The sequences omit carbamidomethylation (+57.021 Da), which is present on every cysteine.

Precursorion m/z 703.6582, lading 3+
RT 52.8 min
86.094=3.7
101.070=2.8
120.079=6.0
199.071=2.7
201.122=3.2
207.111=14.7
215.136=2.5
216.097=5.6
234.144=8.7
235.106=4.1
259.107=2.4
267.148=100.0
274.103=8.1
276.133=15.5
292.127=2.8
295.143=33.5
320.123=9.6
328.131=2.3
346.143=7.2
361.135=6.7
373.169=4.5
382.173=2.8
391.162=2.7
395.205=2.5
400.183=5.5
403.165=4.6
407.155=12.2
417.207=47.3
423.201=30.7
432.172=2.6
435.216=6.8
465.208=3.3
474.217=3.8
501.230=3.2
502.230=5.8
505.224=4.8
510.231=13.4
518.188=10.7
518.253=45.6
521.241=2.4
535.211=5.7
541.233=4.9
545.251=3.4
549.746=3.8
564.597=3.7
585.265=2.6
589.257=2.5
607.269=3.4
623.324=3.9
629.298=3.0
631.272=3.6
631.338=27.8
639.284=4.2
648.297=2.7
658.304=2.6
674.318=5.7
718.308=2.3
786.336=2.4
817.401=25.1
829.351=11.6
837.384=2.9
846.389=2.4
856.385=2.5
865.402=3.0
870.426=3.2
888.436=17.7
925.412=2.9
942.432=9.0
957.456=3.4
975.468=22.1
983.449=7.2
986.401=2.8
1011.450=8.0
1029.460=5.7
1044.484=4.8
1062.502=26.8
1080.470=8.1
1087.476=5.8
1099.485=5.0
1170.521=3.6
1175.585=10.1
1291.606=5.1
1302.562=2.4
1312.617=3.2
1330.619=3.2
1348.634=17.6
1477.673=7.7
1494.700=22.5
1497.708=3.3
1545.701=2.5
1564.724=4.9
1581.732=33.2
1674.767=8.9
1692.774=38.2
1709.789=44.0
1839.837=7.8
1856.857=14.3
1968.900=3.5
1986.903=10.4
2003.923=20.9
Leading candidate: no reliable match
Neutral mass: 2107.953 Da

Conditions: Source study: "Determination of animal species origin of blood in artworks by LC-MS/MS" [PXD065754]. Sample details: extract: tryptic peptide digest. The peptides result from digestion with trypsin. Instrument of acquisition: timsTOF HT.